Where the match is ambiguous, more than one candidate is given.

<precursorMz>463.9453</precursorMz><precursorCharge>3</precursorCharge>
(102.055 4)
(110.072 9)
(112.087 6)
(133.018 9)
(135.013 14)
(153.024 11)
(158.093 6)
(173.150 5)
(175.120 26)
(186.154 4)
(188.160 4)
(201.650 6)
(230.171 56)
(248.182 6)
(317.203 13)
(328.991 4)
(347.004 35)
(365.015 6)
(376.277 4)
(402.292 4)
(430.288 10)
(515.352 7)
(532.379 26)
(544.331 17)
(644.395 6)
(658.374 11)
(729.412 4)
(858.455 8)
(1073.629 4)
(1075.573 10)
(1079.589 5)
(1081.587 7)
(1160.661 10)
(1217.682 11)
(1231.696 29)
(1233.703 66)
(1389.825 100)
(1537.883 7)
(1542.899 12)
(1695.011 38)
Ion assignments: 175.12 [y1 +R] | 532.38 [y2 +K(+229.16)] | 1073.63 [y7] | 317.20 [b1 +(+229.16)-S] | 430.29 [b2 +I] | 544.33 [b3 +N] | 658.37 [b4 +N] | 729.41 [b5 +A] | 858.46 [b6 +E] | 158.09 [y1-NH3] | 515.35 [y2-NH3] | 644.40 [y3-NH3] | 402.29 [a2] | 1389.83 [prec] | 102.06 [Imm-E] | 112.09 [Imm-R-NH3] | 230.17 [intact tag]
Top hit: (+229.16)-SINNAEK(+229.16)R, very high, 99%
Modifications: a TMT 6/10/11-plex tag on the N-terminus and a TMT 6/10/11-plex tag on K7 | Explained intensity: 50% | Source protein: Small ribosomal subunit protein uS8 (RPS15A, P62244) | Residues: 13-20 | Precursor neutral mass: 1388.814 Da

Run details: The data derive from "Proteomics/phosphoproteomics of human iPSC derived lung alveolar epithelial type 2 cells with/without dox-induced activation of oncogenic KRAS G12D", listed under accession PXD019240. The biological source of the sample is Homo sapiens. Experimental condition: strain: iPSC line with NKX2-1 GFP and SFTPC tdTomato reporters; material: iPSC-derived alveolar epithelial type 2 cells; genotype: doxycycline-inducible KRAS G12D in AAVS1; extract: whole proteome; tmt mix: doxycycline vs vehicle. Protein cleavage by trypsin. Data acquired on Q Exactive HF-X. Processing: isotope clusters collapsed and converted to charge 1; other peaks left as measured.